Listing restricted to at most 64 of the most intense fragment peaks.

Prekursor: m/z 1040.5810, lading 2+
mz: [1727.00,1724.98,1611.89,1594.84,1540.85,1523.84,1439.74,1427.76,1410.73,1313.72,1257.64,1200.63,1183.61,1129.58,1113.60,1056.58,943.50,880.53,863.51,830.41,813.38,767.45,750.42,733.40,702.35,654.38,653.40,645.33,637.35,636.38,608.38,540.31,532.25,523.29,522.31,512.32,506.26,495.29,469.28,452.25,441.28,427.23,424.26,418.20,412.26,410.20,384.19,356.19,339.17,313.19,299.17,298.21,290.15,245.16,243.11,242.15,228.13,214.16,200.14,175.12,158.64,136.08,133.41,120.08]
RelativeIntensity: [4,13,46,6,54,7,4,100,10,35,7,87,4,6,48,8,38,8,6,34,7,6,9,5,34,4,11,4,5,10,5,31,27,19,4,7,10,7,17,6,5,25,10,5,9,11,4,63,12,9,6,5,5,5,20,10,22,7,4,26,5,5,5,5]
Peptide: LNQLAINLSGIIQGINQDR
Chance of being right: 99%
Formula: C89H154N28O29
Theoretical neutral mass: 2079.1437 Da
Precursor mass error: +1.8 ppm
Explained intensity: 89%
Bond coverage: 17 of 18
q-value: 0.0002
Order taken from the database: L1-N2
Assignments: 175.12: y1, 200.14: a2, 214.16: int(QL-28), 228.13: b2, 242.15: int(QL), 243.11: int(NQ), 290.15: y2, 298.21: int(LAI), 299.17: int(AIN), 313.19: int(QLA), 339.17: b3-17, 356.19: b3, 412.26: int(LAIN), 418.20: y3, 427.23: int(NQLA), 441.28: a4, 452.25: b4-17, 469.28: b4, 512.32: a5, 522.31: b5-18, 523.29: b5-17, 532.25: y4, 540.31: b5, 636.38: b6-17, 645.33: y5, 653.40: b6, 702.35: y6, 750.42: b7-17, 767.45: b7, 813.38: y7-17, 830.41: y7, 863.51: b8-17, 880.53: b8, 943.50: y8, 1056.58: y9, 1113.60: y10, 1183.61: y11-17, 1200.63: y11, 1313.72: y12, 1410.73: y13-17, 1427.76: y13, 1540.85: y14, 1594.84: y15-17, 1611.89: y15, 1724.98: y16

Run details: Conditions of this sample: strain: H9c2. Digestion was done with trypsin. The spectra were recorded with HCD fragmentation.